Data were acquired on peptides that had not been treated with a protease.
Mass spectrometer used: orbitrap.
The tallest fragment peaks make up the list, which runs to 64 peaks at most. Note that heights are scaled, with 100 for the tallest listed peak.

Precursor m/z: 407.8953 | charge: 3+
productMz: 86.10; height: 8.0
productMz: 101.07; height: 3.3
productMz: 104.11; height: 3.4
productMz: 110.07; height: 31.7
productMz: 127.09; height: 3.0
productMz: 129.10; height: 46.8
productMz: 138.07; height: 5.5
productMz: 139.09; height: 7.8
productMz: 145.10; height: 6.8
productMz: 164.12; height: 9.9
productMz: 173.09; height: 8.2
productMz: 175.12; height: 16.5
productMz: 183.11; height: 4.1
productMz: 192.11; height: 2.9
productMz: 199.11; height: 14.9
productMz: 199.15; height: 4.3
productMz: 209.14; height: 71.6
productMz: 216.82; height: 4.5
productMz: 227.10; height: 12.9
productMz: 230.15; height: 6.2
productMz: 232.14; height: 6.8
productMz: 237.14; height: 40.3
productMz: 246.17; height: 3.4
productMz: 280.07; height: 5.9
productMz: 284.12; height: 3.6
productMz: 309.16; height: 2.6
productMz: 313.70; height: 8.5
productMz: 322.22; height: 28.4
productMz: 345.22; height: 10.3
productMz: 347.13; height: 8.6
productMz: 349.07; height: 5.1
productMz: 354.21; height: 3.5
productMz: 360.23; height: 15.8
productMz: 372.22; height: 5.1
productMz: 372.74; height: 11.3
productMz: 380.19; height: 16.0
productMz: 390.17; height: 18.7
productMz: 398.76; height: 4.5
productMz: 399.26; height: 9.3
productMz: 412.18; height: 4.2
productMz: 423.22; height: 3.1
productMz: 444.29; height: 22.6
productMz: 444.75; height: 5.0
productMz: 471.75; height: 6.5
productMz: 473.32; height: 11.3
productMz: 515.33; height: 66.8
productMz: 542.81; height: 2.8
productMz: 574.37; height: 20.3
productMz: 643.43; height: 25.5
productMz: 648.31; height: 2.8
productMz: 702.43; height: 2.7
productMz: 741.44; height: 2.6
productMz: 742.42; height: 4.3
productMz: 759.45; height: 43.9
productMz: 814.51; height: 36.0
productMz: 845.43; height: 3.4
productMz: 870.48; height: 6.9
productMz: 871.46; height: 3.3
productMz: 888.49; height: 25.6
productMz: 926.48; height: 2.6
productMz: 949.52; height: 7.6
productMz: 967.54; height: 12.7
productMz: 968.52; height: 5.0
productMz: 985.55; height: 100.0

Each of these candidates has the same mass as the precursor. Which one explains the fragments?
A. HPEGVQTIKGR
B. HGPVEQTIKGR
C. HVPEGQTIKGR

The answer is C. Matching b and y ions: 8 for A, 8 for B and 13 for C.

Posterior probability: 99%
Annotation: y1 = 175.12 | y2 = 232.14 | y3 = 360.23 | y4 = 473.32 | y5 = 574.37 | y6 = 702.43 | y7 = 759.45 | y8 = 888.49 | y8++ = 444.75 | y9 = 985.55 | y10++ = 542.81 | b2 = 237.14 | b6 = 648.31 | y7-H2O = 741.44 | y7-NH3 = 742.42 | y8-H2O = 870.48 | y8-NH3 = 871.46 | y9-H2O = 967.54 | y9-NH3 = 968.52 | b8-NH3++ = 423.22 | a2 = 209.14 | internal PE-CO = 199.11 | internal PE = 227.10 | internal PEG = 284.12 | internal PEGQ = 412.18 | imm L/I = 86.10 | imm Q = 101.07 | imm H = 110.07